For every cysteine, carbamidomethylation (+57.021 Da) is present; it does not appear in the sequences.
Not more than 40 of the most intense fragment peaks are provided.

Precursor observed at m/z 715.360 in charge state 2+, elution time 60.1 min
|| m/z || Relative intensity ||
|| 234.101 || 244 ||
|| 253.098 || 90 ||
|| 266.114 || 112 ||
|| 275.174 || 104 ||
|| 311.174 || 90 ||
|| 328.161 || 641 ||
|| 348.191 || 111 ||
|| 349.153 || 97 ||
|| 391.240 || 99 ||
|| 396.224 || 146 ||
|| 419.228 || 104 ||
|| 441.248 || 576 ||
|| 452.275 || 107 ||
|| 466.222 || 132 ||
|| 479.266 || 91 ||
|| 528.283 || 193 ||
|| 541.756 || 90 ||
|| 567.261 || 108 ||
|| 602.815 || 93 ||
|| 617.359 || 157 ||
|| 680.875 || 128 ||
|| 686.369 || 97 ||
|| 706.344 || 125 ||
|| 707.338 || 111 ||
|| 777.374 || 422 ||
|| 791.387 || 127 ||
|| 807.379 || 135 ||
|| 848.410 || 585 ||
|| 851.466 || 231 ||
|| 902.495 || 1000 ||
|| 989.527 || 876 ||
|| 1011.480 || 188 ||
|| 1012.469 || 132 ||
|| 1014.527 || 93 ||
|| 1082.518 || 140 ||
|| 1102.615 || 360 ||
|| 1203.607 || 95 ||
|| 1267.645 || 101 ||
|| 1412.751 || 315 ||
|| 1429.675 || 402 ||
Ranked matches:
#1 YALAYAAGEEFPK (probable)
Formula: C68H96N14O20
Matched intensity: 21%
Cleavages seen: 6 of 12
Order not fixed by the main ion series: Y1-L3, G8-E10, F11-K13
Fragment annotation:
391.240 y3
706.344 y6
777.374 y7
848.410 y8
1011.480 y9
1082.518 y10
541.756 y10(2+)
348.191 b3
419.228 b4
Looks chimeric with: NNVLSPSTLSLER (2+, m/z 715.39): b3 328.161, y5 617.359, y8 902.495, y9 989.527, y10 1102.615

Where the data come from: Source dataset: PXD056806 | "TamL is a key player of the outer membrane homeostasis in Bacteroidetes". The sample derives from Flavobacterium johnsoniae. Recorded for this sample: medium: CYE medium. Proteolysis: trypsin. The mass spectrometer used for acquisition was timsTOF Pro.